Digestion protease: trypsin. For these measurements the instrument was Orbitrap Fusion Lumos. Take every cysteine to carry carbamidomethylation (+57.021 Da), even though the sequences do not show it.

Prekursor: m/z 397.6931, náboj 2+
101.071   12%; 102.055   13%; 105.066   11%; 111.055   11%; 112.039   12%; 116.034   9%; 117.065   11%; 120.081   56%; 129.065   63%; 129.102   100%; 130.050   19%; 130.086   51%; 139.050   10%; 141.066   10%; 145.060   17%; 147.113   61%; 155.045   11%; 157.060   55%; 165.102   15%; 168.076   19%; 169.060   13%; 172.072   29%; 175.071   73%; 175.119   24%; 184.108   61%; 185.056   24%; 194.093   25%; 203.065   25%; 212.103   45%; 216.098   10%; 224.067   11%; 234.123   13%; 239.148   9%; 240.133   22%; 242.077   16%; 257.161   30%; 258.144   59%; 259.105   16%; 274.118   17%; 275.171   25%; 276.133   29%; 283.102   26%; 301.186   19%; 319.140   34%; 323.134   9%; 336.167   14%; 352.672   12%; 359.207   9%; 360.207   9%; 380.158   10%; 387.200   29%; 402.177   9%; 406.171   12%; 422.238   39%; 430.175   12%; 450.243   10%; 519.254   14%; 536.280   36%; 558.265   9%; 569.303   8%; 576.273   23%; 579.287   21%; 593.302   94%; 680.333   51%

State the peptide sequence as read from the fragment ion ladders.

The precursor, m/z 397.6931 with charge state 2+, has neutral mass 793.372 Da.

Stepping through the y ions from the C-terminus, beginning from water plus a proton (19.018):
y1 147.113: +128.095 = K
y2 275.171: +128.058 = Q
y3 422.238: +147.067 = F
y4 536.280: +114.042 = N
y5 593.302: +57.022 = G
y6 680.333: +87.031 = S
Remainder from the last y ion to MH+: 114.05 = N

Peptide matched to the spectrum: NSGNFQK, computed mass 793.372 Da.

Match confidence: firm
Annotated peaks: 147.113 y1, 275.171 y2, 422.238 y3, 536.280 y4, 593.302 y5, 680.333 y6, 259.105 b3, 129.102 y1-18, 130.086 y1-17, 257.161 y2-18, 258.144 y2-17, 519.254 y4-17, 576.273 y5-17, 185.056 b2-17, 242.077 b3-17, 319.140 internal GNF, 406.171 internal SGNF, 101.071 Q immonium, 120.081 F immonium